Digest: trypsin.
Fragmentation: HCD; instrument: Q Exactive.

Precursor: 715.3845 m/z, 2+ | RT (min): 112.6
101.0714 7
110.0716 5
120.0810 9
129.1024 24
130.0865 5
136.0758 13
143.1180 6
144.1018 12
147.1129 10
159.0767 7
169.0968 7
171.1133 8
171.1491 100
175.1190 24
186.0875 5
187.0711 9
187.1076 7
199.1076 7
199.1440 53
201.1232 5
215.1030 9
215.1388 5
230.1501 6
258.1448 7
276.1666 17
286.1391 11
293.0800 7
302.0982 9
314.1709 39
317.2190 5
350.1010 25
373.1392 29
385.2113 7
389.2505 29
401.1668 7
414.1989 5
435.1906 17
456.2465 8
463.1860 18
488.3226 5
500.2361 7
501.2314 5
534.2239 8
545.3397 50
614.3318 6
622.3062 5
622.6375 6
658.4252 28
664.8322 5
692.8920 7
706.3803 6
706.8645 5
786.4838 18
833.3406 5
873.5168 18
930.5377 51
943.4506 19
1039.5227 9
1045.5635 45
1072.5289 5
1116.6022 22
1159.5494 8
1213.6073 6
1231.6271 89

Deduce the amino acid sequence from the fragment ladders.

The precursor ion (m/z 715.3845, charge 2+) has a neutral mass of 1428.754 Da.

Here is the y series, read from the C-terminus and starting from water plus a proton (19.018):
y1 175.1190: +156.1012 = R
y2 276.1666: +101.0476 = T
y3 389.2505: +113.0839 = L/I
y4 488.3226: +99.0721 = V
y5 545.3397: +57.0171 = G
y6 658.4252: +113.0855 = L/I
y7 786.4838: +128.0586 = Q
y8 873.5168: +87.0330 = S
y9 930.5377: +57.0209 = G
y10 1045.5635: +115.0258 = D
y11 1116.6022: +71.0387 = A
y12 1231.6271: +115.0249 = D
From the final y ion to the full peptide (MH+): 198.13 = maybe V + V

Stepping through the b ions from the N-terminus, beginning from a proton (1.007):
b2 199.1440: +198.1367 = maybe V + V
b3 314.1709: +115.0269 = D
b4 385.2113: +71.0404 = A
b5 500.2361: +115.0248 = D

These singly charged ions give only part of the sequence: [198.1367 Da]DADGSQLGVLTR. Any L could be I.

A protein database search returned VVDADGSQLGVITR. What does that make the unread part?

198.1367 = VV (calculated 198.137)
Its calculated mass is 1428.757 Da, and the precursor gives 1428.754.

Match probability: 0.99
Fragment ions: y1 = 175.12, y2 = 276.17, y3 = 389.25, y4 = 488.32, y5 = 545.34, y6 = 658.43, y7 = 786.48, y8 = 873.52, y9 = 930.54, y10 = 1045.56, y11 = 1116.60, y12 = 1231.63, b2 = 199.14, b3 = 314.17, b4 = 385.21, b5 = 500.24, y12-H2O = 1213.61, a2 = 171.15, p-H2O²⁺ = 706.38, int LG-CO = 143.12, int DA-CO = 159.08, int LG = 171.11, int DA = 187.07, int VD-CO = 187.11, int VD = 215.10, int IT = 215.14, int VDA = 286.14, int DAD = 302.10, int VDAD = 401.17, imm(Q) = 101.07, b5 M+1 = 501.23